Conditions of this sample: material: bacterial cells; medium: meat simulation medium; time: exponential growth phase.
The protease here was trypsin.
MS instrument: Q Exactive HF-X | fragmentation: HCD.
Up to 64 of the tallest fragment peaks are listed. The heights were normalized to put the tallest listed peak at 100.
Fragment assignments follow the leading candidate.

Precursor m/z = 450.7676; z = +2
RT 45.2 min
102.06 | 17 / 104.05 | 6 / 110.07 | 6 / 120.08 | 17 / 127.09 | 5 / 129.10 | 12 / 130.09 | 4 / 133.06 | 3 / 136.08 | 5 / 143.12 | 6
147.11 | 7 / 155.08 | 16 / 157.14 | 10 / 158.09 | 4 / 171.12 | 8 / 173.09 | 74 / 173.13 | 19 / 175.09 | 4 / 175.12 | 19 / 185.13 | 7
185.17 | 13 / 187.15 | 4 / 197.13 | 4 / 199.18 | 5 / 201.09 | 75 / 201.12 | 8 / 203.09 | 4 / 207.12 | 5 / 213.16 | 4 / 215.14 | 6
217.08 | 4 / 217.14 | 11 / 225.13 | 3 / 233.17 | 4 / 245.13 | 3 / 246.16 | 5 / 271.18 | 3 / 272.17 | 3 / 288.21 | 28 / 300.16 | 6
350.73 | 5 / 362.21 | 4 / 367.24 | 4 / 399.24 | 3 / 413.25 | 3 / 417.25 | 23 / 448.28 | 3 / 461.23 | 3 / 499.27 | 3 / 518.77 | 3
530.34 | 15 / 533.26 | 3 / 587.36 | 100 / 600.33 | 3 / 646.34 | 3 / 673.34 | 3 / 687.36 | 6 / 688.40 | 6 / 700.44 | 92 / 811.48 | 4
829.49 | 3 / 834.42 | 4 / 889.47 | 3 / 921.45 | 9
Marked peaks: 175.12 is y1 +R, 288.21 is y2 +I, 417.25 is y3 +E, 530.34 is y4 +I, 587.36 is y5 +G, 700.44 is y6 +L, 350.73 is y6++, 829.49 is y7 +E, 201.09 is b2 +AE, 158.09 is y1-NH3, 271.18 is y2-NH3, 399.24 is y3-H2O, 811.48 is y7-H2O, 173.09 is a2, 143.12 is internal-LG-CO, 171.12 is internal-LG, 300.16 is internal-ELG, 413.25 is internal-ELGI, 102.06 is imm(E)
ID: AELGIEIR
Confidence: 99%
Not ruled out: nothing close
PTMs: none; Calculated mass: 899.5076 Da; Mass error: +14.4 ppm; Share of listed intensity explained: 65%; Backbone bonds with an ion: 7 of 7; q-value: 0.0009; Neutral mass: 899.521 Da; Termini: one end was not made by the enzyme; Residues whose order the peaks leave open: none